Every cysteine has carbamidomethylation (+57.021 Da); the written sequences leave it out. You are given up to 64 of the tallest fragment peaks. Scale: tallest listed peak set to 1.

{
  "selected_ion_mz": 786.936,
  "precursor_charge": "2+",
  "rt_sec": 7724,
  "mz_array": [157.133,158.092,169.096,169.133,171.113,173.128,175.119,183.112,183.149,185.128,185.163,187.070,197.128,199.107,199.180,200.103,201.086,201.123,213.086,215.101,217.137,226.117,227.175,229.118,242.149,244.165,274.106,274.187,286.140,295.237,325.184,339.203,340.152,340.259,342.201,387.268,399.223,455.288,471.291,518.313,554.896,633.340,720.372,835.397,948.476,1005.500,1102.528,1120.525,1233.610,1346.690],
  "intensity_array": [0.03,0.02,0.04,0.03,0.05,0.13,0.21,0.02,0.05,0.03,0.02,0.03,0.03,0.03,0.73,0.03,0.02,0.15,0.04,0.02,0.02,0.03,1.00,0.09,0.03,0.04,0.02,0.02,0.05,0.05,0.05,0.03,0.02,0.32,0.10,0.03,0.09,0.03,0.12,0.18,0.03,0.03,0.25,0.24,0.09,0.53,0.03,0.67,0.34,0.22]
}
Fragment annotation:
175.12 → y1 +R
274.19 → y2 +V
387.27 → y3 +L
518.31 → y4 +M
633.34 → y5 +D
720.37 → y6 +S
835.40 → y7 +D
948.48 → y8 +L
1005.50 → y9 +G
1120.53 → y10 +D
1233.61 → y11 +I
1346.69 → y12 +L
227.18 → b2 +LL
340.26 → b3 +L
158.09 → y1-NH3
1102.53 → y10-H2O
199.18 → a2
171.11 → internal-GL
201.12 → internal-ID-CO
229.12 → internal-ID
286.14 → internal-IDG
342.20 → internal-LID
399.22 → internal-LIDG
455.29 → internal-LLID
Rank 1: LLLIDGLDSDMLVR
Confidence in the match: 0.99
PTMs: none
Formula: C69H121N17O22S
Monoisotopic mass: 1571.8593 Da
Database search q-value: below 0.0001
Organism: Ruegeria pomeroyi
Precursor neutral mass: 1571.857 Da
Order not shown by the fragments: none

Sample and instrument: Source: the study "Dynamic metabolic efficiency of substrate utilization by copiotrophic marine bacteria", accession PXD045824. The study's record names Alteromonas macleodii and Ruegeria pomeroyi DSS-3. Recorded for this sample: strain: DSS-3; material: cells; medium: acetate. Proteins were cut into peptides with trypsin. These spectra were measured on Orbitrap Fusion.